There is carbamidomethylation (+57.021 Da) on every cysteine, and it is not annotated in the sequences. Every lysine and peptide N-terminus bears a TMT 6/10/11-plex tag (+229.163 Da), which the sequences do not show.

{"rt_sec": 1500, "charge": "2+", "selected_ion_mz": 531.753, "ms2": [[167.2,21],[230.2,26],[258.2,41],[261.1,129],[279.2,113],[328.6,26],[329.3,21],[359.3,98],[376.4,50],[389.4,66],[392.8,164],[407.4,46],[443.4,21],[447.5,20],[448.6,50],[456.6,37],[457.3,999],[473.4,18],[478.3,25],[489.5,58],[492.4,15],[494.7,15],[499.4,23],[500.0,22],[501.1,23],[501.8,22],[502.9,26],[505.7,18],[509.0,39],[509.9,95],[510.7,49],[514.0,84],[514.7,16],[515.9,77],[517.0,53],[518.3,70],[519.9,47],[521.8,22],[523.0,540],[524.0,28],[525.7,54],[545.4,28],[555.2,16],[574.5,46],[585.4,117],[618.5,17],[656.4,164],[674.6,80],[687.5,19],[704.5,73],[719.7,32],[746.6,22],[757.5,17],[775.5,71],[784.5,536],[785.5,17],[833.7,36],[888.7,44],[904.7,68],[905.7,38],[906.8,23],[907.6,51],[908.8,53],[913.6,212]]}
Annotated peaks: 279.2 is y2 +EM | 407.4 is y3 +Q | 478.3 is y4 +A | 704.5 is y6 +PE | 359.3 is b1 +E | 585.4 is b3 +PE | 656.4 is b4 +A | 784.5 is b5 +Q | 913.6 is b6 +E | 261.1 is y2-H2O | 523.0 is precursor-H2O^2+ | 785.5 is b5 M+1
ID: EPEAQEM
Conf.: 98%
Modified residues: only the fixed ones
Chemical formula: C41[13C]4H72N9[15N]O17S
Calculated monoisotopic mass: 1061.4902 Da
Share of listed intensity explained: 40%
Bonds covered: 5 of 6
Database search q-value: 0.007
From protein: Septin-9 (Septin9, Q80UG5)
Species: Mus musculus
Order taken from the database: P2-E3

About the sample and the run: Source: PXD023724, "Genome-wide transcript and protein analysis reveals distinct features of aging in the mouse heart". The sample analysed here came from Mus musculus. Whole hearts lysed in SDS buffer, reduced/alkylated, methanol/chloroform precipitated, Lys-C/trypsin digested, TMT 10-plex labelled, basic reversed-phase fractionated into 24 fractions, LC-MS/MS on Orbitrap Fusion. Sample conditions: strain: Diversity Outbred; material: heart; mixed in run: 10 mice of ages 6, 12 and 18 months, both sexes. Protease used: trypsin. Fragmentation: CID; instrument: Orbitrap Fusion. Low-resolution MS/MS; allow 0.5 m/z on fragment masses.